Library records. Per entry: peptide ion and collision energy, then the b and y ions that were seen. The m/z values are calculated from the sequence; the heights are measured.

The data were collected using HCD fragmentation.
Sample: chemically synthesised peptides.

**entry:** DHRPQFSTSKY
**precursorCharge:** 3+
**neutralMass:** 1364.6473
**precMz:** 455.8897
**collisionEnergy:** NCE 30
M/Z	abundance	label
182.081	100.0	y1+
205.101	10.0	b3++
253.093	42.0	b2+
293.148	5.0	y5++
310.176	13.0	y2+
317.656	26.0	b5++
391.191	32.0	b6++
397.208	8.0	y3+
409.194	29.0	b3+
434.707	28.0	b7++
485.230	14.0	b8++
498.256	9.0	y4+
506.247	8.0	b4+
528.747	17.0	b9++
557.288	37.0	y9++
585.288	19.0	y5+
592.794	20.0	b10++
634.306	24.0	b5+
732.356	11.0	y6+
781.374	13.0	b6+
868.406	6.0	b7+
969.454	9.0	b8+
1056.486	11.0	b9+
$$$$

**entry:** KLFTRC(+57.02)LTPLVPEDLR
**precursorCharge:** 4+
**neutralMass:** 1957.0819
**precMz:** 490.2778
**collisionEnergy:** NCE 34
M/Z	abundance	label
175.119	10.0	y1+
242.186	2.0	b2+
288.203	57.0	y2+
315.166	73.0	y5++
340.860	2.0	b8+++
403.230	14.0	y3+
403.721	2.0	b6++
460.263	5.0	b7++
490.270	7.0	y12+++
510.787	35.0	b8++
532.273	22.0	y4+
559.313	28.0	b9++
615.855	38.0	b10++
629.325	100.0	y5+
665.389	3.0	b11++
728.394	3.0	y6+
892.492	1.0	b15++
919.518	1.0	b7+
1020.566	6.0	b8+
1230.703	1.0	b10+
$$$$

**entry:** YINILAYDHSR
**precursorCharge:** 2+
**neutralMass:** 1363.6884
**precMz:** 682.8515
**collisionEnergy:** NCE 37
M/Z	abundance	label
175.119	18.0	y1+
262.151	9.0	y2+
277.155	49.0	b2+
374.672	2.0	y6++
391.198	68.0	b3+
399.210	100.0	y3+
431.214	2.0	y7++
504.282	6.0	b4+
514.237	11.0	y4+
677.300	27.0	y5+
748.337	70.0	y6+
861.421	80.0	y7+
974.505	19.0	y8+
1088.548	45.0	y9+
1201.632	1.0	y10+
$$$$

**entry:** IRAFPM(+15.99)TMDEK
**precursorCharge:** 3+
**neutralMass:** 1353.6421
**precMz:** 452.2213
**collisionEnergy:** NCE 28
M/Z	abundance	label
147.113	15.3	y1+
244.653	2.8	b4++
270.192	2.8	b2+
276.155	37.5	y2+
293.179	23.6	b5++
341.230	6.9	b3+
366.697	8.3	b6++
391.182	15.3	y3+
417.221	4.2	b7++
434.183	13.9	y7++
488.298	100.0	b4+
522.223	22.2	y4+
621.286	1.4	y10++
623.271	37.5	y5+
732.386	6.9	b6+
770.306	6.9	y6+
833.434	2.8	b7+
867.359	2.8	y7+
$$$$

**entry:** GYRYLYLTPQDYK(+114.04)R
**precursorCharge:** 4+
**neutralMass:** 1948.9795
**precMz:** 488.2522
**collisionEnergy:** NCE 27
M/Z	abundance	label
175.119	3.0	y1+
290.664	3.0	y3++
307.491	1.0	y6+++
327.174	2.0	b5++
377.193	4.0	b3+
408.706	4.0	b6++
412.206	3.0	y5++
417.257	7.0	y2+
433.223	1.0	y9+++
460.733	100.0	y6++
465.248	3.0	b7++
511.257	28.0	y7++
515.771	7.0	b8++
540.257	8.0	b4+
564.298	2.0	b9++
567.799	1.0	y8++
580.320	9.0	y3+
649.330	2.0	y9++
653.341	24.0	b5+
695.347	23.0	y4+
816.404	21.0	b6+
823.406	10.0	y5+
920.458	18.0	y6+
929.488	8.0	b7+
1021.506	3.0	y7+
1030.536	5.0	b8+
$$$$

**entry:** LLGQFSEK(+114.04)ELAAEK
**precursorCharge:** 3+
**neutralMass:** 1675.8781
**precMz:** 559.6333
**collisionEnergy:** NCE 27
M/Z	abundance	label
147.113	13.0	y1+
227.175	32.0	b2+
276.155	5.0	y2+
284.197	3.0	b3+
347.193	14.0	y3+
412.255	3.0	b4+
418.230	16.0	y4+
451.751	7.0	y7++
516.272	4.0	y8++
531.314	13.0	y5+
559.788	32.0	y9++
633.322	24.0	y10++
646.356	3.0	b6+
660.356	16.0	y6+
697.352	7.0	y11++
725.862	100.0	y12++
782.404	45.0	y13++
902.494	10.0	y7+
1031.537	6.0	y8+
1118.569	18.0	y9+
1265.637	8.0	y10+
$$$$

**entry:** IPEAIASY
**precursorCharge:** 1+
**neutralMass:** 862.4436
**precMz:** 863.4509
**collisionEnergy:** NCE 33
M/Z	abundance	label
182.081	2.0	y1+
211.144	15.0	b2+
269.113	6.0	y2+
340.150	2.0	y3+
340.187	19.0	b3+
411.224	100.0	b4+
453.234	3.0	y4+
524.308	21.0	b5+
595.345	11.0	b6+
682.377	2.0	b7+
750.367	8.0	y7+
$$$$

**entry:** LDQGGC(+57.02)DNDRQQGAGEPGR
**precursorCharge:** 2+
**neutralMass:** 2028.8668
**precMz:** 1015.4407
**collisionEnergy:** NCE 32
M/Z	abundance	label
175.119	7.9	y1+
329.193	65.8	y3+
515.257	5.3	y5+
528.271	39.5	y10++
642.806	57.9	y12++
643.316	52.6	y7+
700.319	2.6	y13++
771.374	5.3	y8+
837.356	7.9	y16++
899.433	7.9	y9+
901.385	100.0	y17++
975.347	7.9	b9+
1055.534	10.5	y10+
1131.448	2.6	b10+
1515.624	2.6	b14+
1701.688	21.1	b16+
$$$$

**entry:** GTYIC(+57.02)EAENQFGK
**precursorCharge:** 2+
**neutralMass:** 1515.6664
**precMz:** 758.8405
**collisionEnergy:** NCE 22
M/Z	abundance	label
147.113	6.4	y1+
159.076	2.6	b2+
204.134	33.3	y2+
322.140	48.7	b3+
351.203	24.4	y3+
435.224	35.9	b4+
479.261	9.0	y4+
541.732	12.8	y9++
593.304	21.8	y5+
595.254	12.8	b5+
598.274	25.6	y10++
679.806	37.2	y11++
722.347	24.4	y6+
724.297	10.3	b6+
730.330	2.6	y12++
793.384	35.9	y7+
795.334	9.0	b7+
922.427	34.6	y8+
924.377	7.7	b8+
1038.420	2.6	b9+
1082.457	100.0	y9+
1166.478	7.7	b10+
1195.541	21.8	y10+
1313.547	9.0	b11+
1358.604	3.8	y11+
1370.568	2.6	b12+
$$$$

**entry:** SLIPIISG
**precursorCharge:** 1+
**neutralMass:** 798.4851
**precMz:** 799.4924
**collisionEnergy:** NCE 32
M/Z	abundance	label
201.123	6.0	b2+
276.155	11.0	y3+
314.207	8.0	b3+
411.260	21.0	b4+
486.292	100.0	y5+
524.344	20.0	b5+
599.376	7.0	y6+
637.428	15.0	b6+
724.460	7.0	b7+
$$$$